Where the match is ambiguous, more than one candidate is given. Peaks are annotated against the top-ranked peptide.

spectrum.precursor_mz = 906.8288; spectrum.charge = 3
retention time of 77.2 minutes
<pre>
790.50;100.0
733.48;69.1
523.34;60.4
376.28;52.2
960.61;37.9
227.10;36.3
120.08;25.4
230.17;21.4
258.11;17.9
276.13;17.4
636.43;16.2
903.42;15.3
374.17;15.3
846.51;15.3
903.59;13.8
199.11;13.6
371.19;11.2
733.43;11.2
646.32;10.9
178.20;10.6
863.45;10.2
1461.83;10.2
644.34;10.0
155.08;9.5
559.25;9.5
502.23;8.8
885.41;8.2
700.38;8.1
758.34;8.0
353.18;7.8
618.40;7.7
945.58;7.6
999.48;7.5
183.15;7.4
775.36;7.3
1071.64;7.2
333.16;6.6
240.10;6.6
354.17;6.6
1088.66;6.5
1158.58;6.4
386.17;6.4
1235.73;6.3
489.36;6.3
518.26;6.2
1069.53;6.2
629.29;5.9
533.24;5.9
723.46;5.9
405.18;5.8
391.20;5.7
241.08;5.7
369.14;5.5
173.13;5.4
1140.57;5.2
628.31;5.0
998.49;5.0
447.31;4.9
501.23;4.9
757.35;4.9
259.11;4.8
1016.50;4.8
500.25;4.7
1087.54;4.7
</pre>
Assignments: 120.08: Imm-F, 155.08: internal-GP, 199.11: internal-PE-CO, 227.10: internal-PE, 230.17: cleaved tag, 240.10: b2-H2O, 241.08: b2-NH3, 258.11: b2, 276.13: internal-FQ, 333.16: internal-FQG, 353.18: b3-H2O, 354.17: b3-NH3, 371.19: b3, 374.17: internal-PEF, 376.28: y1, 386.17: internal-QEQ, 405.18: internal-FQE, 500.25: b4-H2O, 501.23: b4-NH3, 502.23: internal-PEFQ, 518.26: b4, 523.34: y2, 533.24: internal-FQEQ, 559.25: internal-PEFQG, 628.31: b5-H2O, 629.29: b5-NH3, 636.43: y3, 646.32: b5, 733.48: y4, 757.35: b6-H2O, 758.34: b6-NH3, 775.36: b6, 790.50: y5, 885.41: b7-H2O, 903.42: b7, 903.59: y6, 960.61: y7, 998.49: b8-H2O, 999.48: b8-NH3, 1016.50: b8, 1069.53: b9-H2O, 1071.64: y8-NH3, 1087.54: b9, 1088.66: y8, 1140.57: b10-H2O, 1158.58: b10, 1235.73: y9, 1461.83: y11
ID: QEIFQEQLAAVPEFQGLGPLFK[TMT6plex] (0.99)
Chemical formula: C125[13C]4H197N28[15N]O35; Cleavages seen: 19 of 21; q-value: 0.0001; Protein: Coatomer subunit gamma-1 (Copg1, Q9QZE5); Protein positions: 610-631; Observed mass: 2717.465 Da

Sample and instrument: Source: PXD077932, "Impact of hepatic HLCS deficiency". Sample source (organism): Mus musculus. Sample conditions: run type: fraction series; material: liver; genotype: Hlcs floxed; time: 24 h fasted; tmt mix: eGFP-injected control and iCre-injected Hlcs liver knockout; fraction: 5. The peptides result from digestion with trypsin. Run on Orbitrap Fusion Lumos, fragmented with HCD.